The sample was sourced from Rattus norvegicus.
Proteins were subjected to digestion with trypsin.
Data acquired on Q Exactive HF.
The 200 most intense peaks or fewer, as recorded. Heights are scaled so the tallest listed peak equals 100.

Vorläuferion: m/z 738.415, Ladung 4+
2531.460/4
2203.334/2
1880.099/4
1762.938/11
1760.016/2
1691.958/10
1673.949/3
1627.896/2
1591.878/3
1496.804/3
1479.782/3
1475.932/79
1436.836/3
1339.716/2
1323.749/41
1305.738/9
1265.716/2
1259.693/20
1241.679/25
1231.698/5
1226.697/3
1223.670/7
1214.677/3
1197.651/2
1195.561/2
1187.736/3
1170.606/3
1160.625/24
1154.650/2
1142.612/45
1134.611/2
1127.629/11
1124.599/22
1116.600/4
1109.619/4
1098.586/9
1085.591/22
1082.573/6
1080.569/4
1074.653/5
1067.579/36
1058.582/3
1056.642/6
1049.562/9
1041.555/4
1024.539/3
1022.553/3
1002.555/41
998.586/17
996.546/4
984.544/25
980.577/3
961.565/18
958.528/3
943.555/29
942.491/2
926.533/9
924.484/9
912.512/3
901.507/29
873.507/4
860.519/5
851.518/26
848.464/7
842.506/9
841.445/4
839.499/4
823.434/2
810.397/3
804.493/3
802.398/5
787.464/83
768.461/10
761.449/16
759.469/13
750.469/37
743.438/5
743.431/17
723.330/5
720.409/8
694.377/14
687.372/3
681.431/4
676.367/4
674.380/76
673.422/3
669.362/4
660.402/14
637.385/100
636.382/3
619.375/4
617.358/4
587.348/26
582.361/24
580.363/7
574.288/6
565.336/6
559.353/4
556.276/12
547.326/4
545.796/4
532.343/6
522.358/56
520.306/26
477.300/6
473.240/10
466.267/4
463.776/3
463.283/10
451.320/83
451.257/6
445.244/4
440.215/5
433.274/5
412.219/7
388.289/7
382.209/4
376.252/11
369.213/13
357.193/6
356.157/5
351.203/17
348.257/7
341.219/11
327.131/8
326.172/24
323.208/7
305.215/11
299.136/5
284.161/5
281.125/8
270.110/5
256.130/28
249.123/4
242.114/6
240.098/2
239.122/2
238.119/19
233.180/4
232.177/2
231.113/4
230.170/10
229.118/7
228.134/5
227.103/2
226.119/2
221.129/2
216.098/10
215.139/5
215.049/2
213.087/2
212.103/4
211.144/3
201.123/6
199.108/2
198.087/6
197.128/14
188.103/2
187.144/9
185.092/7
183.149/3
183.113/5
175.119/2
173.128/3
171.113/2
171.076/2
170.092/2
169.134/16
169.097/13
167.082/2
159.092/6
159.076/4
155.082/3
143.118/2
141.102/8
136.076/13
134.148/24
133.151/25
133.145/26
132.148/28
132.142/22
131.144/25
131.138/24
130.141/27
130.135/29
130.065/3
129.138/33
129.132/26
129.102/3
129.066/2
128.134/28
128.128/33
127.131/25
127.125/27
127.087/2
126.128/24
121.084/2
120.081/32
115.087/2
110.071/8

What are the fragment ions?
y1+ +K(tmtpro)	451.320
y2+ +A	522.358
y3+ +D	637.385
y4+ +I	750.469
y5+ +T	851.518
y6+ +F	998.586
y7+ +E	1127.629
y8+ +V	1226.697
y9+ +P	1323.749
y10+ +L	1436.836
y13+ +PAS	1691.958
b1+ +(tmtpro)-A	376.252
b2+ +S	463.283
b3+ +G	520.306
b4+ +P	617.358
b5+ +G	674.380
b6+ +L	787.464
b7+ +N	901.507
b8+ +T	1002.555
b10+ +TG	1160.625
b11+ +V	1259.693
b15+	1627.896
y3-H2O+	619.375
y6-H2O+	980.577
y7-H2O+	1109.619
y9-H2O+	1305.738
y13-H2O+	1673.949
b8-H2O+	984.544
b9-H2O+	1085.591
b10-H2O+	1142.612
b11-H2O+	1241.679
b12-NH3+	1339.716
b14-H2O+	1496.804
a1+	348.257
a6+	759.469
a7+	873.507
a11+	1231.698
int GP-CO	127.087
int PA-CO	141.102
int GL-CO	143.118
int GP	155.082
int TG	159.076
int PA	169.097
int VP-CO	169.134
int GL	171.113
int SL-CO	173.128
int SL-H2O	183.113
int LP-CO	183.149
int TI-CO	187.144
int NT-CO	188.103
int VP	197.128
int NT-H2O	198.087
int SL	201.123
int LP	211.144
int GPG	212.103
int TI	215.139
int NT	216.098
int FT-CO	221.129
int LN	228.134
int VE	229.118
int FT-H2O	231.113
int PAS-H2O	238.119
int SGP	242.114
int FT	249.123
int PAS	256.130
int SGPG	299.136
int PVE	326.172
int PASL	369.213
int PGLN	382.209
int PASLP	466.267
int PVEF	473.240
int PASLPV	565.336
int PVEFT	574.288
int PVEFTI	687.372
imm(F)	120.081
tag ion	305.215
reporter	126.128
reporter	127.125
reporter	127.131
reporter	128.128
reporter	128.134
reporter	129.132
reporter	129.138
reporter	130.135
reporter	130.141
reporter	131.138
reporter	131.144
reporter	132.142
reporter	132.148
reporter	133.145
reporter	133.151
reporter	134.148
imm(F) isotope	121.084
int PAS-H2O isotope	239.122

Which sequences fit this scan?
{"(tmtpro)-ASGPGLNTTGVPASLPVEFTIDAK(tmtpro)": "secure, 99%"}

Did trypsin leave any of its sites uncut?
Count: 0.

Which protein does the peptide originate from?
Filamin A (Flna, A0A8I5ZV49), residues 1550 to 1573.

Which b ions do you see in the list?
b1, b2, b3, b4, b5, b6, b7, b8, b10, b11 and b15.